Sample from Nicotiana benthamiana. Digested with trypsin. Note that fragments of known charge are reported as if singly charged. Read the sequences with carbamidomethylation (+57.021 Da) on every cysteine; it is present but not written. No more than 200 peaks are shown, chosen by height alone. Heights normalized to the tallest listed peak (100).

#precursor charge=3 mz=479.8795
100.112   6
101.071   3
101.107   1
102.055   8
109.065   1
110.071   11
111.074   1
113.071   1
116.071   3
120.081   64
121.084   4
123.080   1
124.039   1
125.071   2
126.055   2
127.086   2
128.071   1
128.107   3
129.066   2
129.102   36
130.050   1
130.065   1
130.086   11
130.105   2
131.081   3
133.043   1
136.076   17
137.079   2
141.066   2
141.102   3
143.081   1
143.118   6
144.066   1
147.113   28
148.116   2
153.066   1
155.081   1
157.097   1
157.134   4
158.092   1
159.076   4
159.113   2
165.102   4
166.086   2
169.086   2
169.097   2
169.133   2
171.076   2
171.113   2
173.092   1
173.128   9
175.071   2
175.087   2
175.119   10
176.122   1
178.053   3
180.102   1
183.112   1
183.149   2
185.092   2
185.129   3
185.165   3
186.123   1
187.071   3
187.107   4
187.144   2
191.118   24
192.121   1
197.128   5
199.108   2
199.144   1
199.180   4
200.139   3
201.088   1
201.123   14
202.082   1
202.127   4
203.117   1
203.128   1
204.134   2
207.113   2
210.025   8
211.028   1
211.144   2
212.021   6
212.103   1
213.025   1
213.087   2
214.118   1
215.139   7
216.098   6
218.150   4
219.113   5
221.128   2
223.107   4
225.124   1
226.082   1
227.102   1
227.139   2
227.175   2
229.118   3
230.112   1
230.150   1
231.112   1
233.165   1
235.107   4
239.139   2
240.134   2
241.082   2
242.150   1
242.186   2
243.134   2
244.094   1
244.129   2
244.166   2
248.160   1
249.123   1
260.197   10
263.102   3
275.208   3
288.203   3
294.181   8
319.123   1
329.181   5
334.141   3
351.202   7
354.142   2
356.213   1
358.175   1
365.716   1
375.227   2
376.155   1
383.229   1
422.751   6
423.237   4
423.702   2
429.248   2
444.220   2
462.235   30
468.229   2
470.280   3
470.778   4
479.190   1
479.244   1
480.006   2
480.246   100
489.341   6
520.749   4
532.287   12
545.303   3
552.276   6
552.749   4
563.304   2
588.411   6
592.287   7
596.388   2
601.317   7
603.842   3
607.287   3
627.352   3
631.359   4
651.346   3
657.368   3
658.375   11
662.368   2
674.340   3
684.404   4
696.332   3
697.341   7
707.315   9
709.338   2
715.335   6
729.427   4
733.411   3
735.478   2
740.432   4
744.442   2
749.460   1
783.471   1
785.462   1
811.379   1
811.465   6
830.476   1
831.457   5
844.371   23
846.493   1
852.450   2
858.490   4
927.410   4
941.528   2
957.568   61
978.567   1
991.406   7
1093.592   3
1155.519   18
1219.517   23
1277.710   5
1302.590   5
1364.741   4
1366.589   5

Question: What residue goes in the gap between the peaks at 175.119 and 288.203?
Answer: Delta = 113.084; match: leucine or isoleucine (L/I) (residue mass 113.084).

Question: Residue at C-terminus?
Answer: That is arginine (R).

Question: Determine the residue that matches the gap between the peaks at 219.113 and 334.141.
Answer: Subtraction gives 115.028, which matches the residue mass of aspartate (D) (115.027).

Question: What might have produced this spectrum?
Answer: AFDLM(+15.99)HDGSCLR (prob. 0.99)

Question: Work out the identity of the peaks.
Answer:
Imm-H: 110.071
Imm-H+i: 111.074
Imm-F: 120.081
Imm-F+i: 121.084
Imm-C(cam): 133.043
y1-17: 158.092
y1: 175.119
y1+i: 176.122
a2: 191.118
a2+i: 192.121
b2: 219.113
y2: 288.203
b3: 334.141
int(DLM(+15.99)): 376.155
y9-64^2: 520.749
y9^2: 552.749
y5: 592.287
y6: 707.315
y7: 844.371
y8-64: 927.410
y8: 991.406
y10-64: 1155.519
y10: 1219.517
y11-64: 1302.590
y11: 1366.589

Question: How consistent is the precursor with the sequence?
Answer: Error in ppm: -0.7 (calculated m/z 479.8798).